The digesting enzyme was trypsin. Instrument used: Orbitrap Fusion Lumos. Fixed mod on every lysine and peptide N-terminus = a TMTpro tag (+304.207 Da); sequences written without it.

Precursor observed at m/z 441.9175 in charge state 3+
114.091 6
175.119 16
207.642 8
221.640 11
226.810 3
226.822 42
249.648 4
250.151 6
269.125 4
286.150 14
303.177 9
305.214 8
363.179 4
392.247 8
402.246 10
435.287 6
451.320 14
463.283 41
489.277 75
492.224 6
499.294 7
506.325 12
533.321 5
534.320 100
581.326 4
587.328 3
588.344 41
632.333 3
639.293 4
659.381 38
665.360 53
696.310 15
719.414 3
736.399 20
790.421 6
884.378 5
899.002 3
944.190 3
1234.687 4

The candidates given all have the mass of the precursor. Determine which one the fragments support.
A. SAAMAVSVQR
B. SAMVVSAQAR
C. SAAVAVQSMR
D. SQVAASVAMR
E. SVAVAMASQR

A, i.e. SAAMAVSVQR.

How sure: almost certain
Matched peaks:
175.119: y1
303.177: y2
402.246: y3
489.277: y4
588.344: y5
659.381: y6
790.421: y7
392.247: b1
463.283: b2
534.320: b3
665.360: b4
736.399: b5
286.150: y2-17
435.287: a2
506.325: a3
305.214: tag ion
Further peaks fit a co-eluting peptide: HGMGFEGMR/3 at m/z 442.55, with y3 363.179, y4 492.224, b2 499.294, y5 639.293, y6 696.310, y8 884.378